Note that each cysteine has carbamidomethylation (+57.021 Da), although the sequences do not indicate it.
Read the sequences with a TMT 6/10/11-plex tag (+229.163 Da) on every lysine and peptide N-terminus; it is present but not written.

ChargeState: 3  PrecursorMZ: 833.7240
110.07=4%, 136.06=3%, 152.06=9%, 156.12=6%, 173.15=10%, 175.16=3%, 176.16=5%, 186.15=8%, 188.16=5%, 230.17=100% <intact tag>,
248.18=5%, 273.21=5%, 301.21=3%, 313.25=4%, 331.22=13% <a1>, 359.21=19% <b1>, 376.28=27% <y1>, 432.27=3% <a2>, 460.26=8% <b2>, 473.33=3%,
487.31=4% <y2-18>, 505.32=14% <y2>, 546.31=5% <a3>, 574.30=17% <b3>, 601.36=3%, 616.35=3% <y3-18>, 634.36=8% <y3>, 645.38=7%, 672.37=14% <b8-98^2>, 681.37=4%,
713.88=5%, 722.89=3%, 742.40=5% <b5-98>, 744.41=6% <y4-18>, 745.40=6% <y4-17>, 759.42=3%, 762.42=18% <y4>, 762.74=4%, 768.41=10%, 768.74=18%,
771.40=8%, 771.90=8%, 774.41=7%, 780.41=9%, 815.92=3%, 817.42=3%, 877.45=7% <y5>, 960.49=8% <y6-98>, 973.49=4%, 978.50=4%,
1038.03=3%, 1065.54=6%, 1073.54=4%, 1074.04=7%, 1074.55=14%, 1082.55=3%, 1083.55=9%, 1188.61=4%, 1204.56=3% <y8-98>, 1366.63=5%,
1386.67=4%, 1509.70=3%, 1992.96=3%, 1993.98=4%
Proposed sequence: ETNVS[+79.9663]KEDT[+79.9663]DQEEK - firm
Modified residues: phosphorylation on S5 and phosphorylation on T9
Molecular formula: C89[13C]12H168N21[15N]3O44P2
Monoisotopic mass: 2498.1435 Da
Mass error: +2.7 ppm
Explained intensity: 54%
Species: Mus musculus
Order taken from the database: V4-T9

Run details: The sample comes from Mus musculus. Recorded for this sample: strain: C57BL/6J; material: pancreatic islets.